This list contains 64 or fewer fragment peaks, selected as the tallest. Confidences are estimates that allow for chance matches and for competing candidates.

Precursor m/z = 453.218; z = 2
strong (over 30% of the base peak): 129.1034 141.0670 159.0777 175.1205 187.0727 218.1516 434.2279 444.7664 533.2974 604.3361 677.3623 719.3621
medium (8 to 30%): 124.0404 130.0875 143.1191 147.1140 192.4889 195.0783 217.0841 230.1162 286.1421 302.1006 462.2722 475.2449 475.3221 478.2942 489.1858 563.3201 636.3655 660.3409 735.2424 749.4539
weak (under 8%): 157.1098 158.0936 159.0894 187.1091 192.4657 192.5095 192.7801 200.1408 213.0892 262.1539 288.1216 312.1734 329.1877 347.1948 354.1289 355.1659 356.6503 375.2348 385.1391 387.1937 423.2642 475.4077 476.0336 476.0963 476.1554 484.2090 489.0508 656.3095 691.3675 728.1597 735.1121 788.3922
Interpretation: GEDAVSEAK (0.99)
Chemical formula: C36H60N10O17 | Monoisotopic mass: 904.4138 Da | Intensity explained: 51% | Cleavages seen: 7 of 8 | Source protein: Regulator of telomere elongation helicase 1 (RTEL1, Q9NZ71) | Location: 770-778 | Order not fixed by the main ion series: G1-E2
Fragment matches:
159.0777  a(2)
187.0727  b(2)
719.3621  y(7)
434.2279  y(4)
218.1516  y(2)
129.1034  y(1)-H2O
533.2974  y(5)
604.3361  y(6)
302.1006  b(3)
147.1140  y(1)
217.0841  internal SE
130.0875  y(1)-NH3
286.1421  internal DAV
288.1216  internal SEA
347.1948  y(3)
200.1408  y(2)-H2O
329.1877  y(3)-H2O
387.1937  internal AVSE
187.1091  internal VS
Probable co-eluting peptide: TQNTSLSR, 2+, precursor 453.74. Ions: y(1) 175.1205, b(2) 230.1162, y(2) 262.1539, y(3) 375.2348, y(4) 462.2722, y(5) 563.3201, y(6) 677.3623

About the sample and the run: Sample: Homo sapiens. The sample: strain: HEK293T; material: cells; treatment: mitomycin C; dose: 100 ng/ml; time: 24 h; extract: tandem affinity purification (streptavidin and S-protein beads). enzyme=trypsin. For these measurements the instrument was Q Exactive and fragmentation was done by HCD.